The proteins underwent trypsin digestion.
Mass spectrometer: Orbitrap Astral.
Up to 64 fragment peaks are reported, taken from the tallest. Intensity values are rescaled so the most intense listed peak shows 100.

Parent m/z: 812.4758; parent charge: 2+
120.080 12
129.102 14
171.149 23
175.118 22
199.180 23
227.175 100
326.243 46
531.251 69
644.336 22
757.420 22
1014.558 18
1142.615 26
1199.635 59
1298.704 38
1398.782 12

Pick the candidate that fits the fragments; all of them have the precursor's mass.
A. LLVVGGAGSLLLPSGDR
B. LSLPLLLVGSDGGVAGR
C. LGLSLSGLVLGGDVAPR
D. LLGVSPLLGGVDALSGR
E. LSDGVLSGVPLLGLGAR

Choose A, LLVVGGAGSLLLPSGDR.

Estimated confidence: 99%
Marked peaks:
m/z 175.118: y1+ +R
m/z 531.251: y5+
m/z 644.336: y6+ +L
m/z 757.420: y7+ +L
m/z 1014.558: y10+ +GSL
m/z 1142.615: y12+ +GA
m/z 1199.635: y13+ +G
m/z 1298.704: y14+ +V
m/z 227.175: b2+ +LL
m/z 326.243: b3+ +V
m/z 199.180: a2+